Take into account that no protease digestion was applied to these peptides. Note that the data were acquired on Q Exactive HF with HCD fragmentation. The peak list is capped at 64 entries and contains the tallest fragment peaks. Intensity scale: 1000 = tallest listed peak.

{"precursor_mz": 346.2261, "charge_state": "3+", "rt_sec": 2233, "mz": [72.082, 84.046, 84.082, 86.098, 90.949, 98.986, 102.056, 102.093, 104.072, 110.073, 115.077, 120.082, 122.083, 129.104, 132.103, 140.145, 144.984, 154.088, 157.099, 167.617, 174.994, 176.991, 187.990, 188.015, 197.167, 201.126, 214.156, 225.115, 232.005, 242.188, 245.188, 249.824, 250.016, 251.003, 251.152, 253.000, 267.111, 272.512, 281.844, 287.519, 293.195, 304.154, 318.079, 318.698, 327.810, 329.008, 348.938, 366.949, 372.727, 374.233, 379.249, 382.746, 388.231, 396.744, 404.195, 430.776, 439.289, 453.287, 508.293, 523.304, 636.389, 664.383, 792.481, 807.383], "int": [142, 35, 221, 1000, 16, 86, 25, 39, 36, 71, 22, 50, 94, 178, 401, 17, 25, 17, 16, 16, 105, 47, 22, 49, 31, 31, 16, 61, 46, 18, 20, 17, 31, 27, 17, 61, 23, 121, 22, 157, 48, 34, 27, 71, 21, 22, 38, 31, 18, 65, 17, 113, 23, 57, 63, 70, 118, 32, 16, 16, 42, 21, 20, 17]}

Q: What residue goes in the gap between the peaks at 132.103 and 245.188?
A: The step is 113.085; leucine or isoleucine (L/I) has residue mass 113.084 and matches it.

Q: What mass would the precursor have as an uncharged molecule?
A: Neutral mass = 3 × (m/z − 1.00728) = 1035.656 Da.

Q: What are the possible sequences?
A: {"KLHEKGVLL": "99%"}

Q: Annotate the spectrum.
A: 72.082 is imm V | 84.046 is imm E-H2O | 84.082 is imm K-NH3 | 86.098 is imm L/I | 102.056 is imm E | 110.073 is imm H | 129.104 is internal-GV-CO | 132.103 is y1 | 157.099 is internal-GV | 242.188 is b2 | 245.188 is y2 | 251.152 is internal-LH | 267.111 is internal-HE | 318.698 is b5 2+ | 379.249 is b3 | 388.231 is b7-NH3 2+ | 396.744 is b7 2+ | 453.287 is b8 2+ | 508.293 is b4 | 636.389 is b5 | 792.481 is b7

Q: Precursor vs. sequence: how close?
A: Since the calculated m/z is 346.2220, the error works out to +11.9 ppm.